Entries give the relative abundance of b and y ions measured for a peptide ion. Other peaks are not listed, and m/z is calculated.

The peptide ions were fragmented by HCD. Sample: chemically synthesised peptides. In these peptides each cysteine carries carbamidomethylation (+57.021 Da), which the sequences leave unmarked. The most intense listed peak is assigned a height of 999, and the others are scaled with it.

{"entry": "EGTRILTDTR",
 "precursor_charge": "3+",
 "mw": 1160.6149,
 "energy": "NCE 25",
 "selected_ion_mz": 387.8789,
 "peak_list": [[718.41, 20, "y6+"], [670.39, 20, "b6+"], [605.33, 110, "y5+"], [557.30, 20, "b5+"], [516.79, 80, "y9++"], [492.24, 889, "y4+"], [488.28, 40, "y8++"], [444.22, 10, "b4+"], [437.76, 20, "y7++"], [391.19, 240, "y3+"], [276.17, 999, "y2+"], [246.62, 50, "y4++"], [175.12, 40, "y1+"]]}

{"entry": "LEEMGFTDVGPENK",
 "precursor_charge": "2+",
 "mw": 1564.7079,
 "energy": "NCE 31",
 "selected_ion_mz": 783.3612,
 "peak_list": [[1452.63, 20, "y13+"], [1323.59, 310, "y12+"], [1194.55, 320, "y11+"], [1063.51, 859, "y10+"], [1006.48, 270, "y9+"], [859.42, 539, "y8+"], [758.37, 280, "y7+"], [643.34, 430, "y6+"], [544.27, 859, "y5+"], [487.25, 390, "y4+"], [372.18, 619, "b3+"], [261.16, 250, "y2+"], [243.13, 999, "b2+"], [147.11, 90, "y1+"]]}

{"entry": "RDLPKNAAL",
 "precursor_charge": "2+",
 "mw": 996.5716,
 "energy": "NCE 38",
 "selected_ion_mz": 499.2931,
 "peak_list": [[866.48, 20, "b8+"], [795.45, 70, "b7+"], [724.41, 190, "b6+"], [613.37, 30, "y6+"], [610.37, 679, "b5+"], [482.27, 310, "b4+"], [433.75, 50, "b8++"], [398.23, 310, "b7++"], [385.22, 999, "b3+"], [362.71, 380, "b6++"], [305.69, 70, "b5++"], [274.18, 20, "y3+"], [272.14, 480, "b2+"], [241.64, 30, "b4++"], [203.14, 180, "y2+"], [132.10, 210, "y1+"]]}

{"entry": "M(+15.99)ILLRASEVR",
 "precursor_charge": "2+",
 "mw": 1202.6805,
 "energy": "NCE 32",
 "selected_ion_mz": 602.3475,
 "peak_list": [[1029.58, 50, "b9+"], [930.51, 340, "b8+"], [801.47, 10, "b7+"], [643.40, 20, "b5+"], [561.30, 90, "y5+"], [528.83, 30, "y9++"], [490.26, 30, "y4+"], [472.29, 10, "y8++"], [403.23, 10, "y3+"], [374.21, 50, "b3+"], [274.19, 999, "y2+"], [261.13, 70, "b2+"], [175.12, 260, "y1+"]]}

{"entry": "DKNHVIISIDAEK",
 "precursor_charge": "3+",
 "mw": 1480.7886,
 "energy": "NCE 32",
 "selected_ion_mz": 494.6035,
 "peak_list": [[987.57, 30, "y9+"], [907.50, 60, "b8+"], [888.50, 290, "y8+"], [820.47, 50, "b7+"], [775.42, 719, "y7+"], [707.38, 300, "b6+"], [662.34, 999, "y6+"], [619.84, 30, "y11++"], [594.30, 539, "b5+"], [575.30, 230, "y5+"], [568.31, 70, "b10++"], [495.23, 799, "b4+"], [462.22, 400, "y4+"], [454.25, 40, "b8++"], [410.74, 50, "b7++"], [354.20, 240, "b6++"], [347.19, 250, "y3+"], [297.65, 320, "b5++"], [276.16, 110, "y2+"], [248.12, 120, "b4++"], [244.13, 10, "b2+"], [147.11, 140, "y1+"]]}

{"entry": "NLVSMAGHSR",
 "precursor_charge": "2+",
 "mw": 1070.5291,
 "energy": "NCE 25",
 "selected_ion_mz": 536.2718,
 "peak_list": [[844.41, 679, "y8+"], [810.39, 20, "b8+"], [745.34, 999, "y7+"], [658.31, 150, "y6+"], [616.31, 20, "b6+"], [545.28, 10, "b5+"], [527.27, 420, "y5+"], [479.25, 70, "y9++"], [456.23, 150, "y4+"], [422.71, 300, "y8++"], [414.23, 50, "b4+"], [399.21, 30, "y3+"], [373.17, 30, "y7++"], [327.20, 390, "b3+"], [262.15, 40, "y2+"], [228.13, 500, "b2+"], [175.12, 20, "y1+"]]}

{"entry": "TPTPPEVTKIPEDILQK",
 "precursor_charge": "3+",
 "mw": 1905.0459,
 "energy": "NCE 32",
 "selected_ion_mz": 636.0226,
 "peak_list": [[1509.85, 20, "y13+"], [1283.76, 10, "y11+"], [1184.69, 50, "y10+"], [1083.64, 40, "y9+"], [1064.60, 50, "b10+"], [955.55, 120, "y8+"], [951.51, 90, "b9+"], [903.01, 10, "y16++"], [854.48, 200, "y15++"], [842.46, 999, "y7+"], [823.42, 110, "b8+"], [803.96, 829, "y14++"], [759.91, 10, "b14++"], [755.43, 240, "y13++"], [745.41, 80, "y6+"], [722.37, 110, "b7+"], [706.90, 10, "y12++"], [703.36, 30, "b13++"], [642.38, 30, "y11++"], [623.30, 50, "b6+"], [616.37, 70, "y5+"], [532.80, 30, "b10++"], [501.34, 120, "y4+"], [478.28, 30, "y8++"], [421.73, 430, "y7++"], [388.26, 120, "y3+"], [300.16, 120, "b3+"], [275.17, 90, "y2+"], [199.11, 460, "b2+"], [147.11, 110, "y1+"]]}

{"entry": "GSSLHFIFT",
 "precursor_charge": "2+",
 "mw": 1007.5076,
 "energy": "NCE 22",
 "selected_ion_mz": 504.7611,
 "peak_list": [[889.46, 899, "b8+"], [864.46, 60, "y7+"], [742.39, 999, "b7+"], [664.35, 20, "y5+"], [629.30, 140, "b6+"], [482.24, 50, "b5+"], [445.23, 170, "b8++"], [432.73, 10, "y7++"], [371.70, 50, "b7++"], [267.13, 609, "y2+"], [145.06, 40, "b2+"], [120.07, 639, "y1+"]]}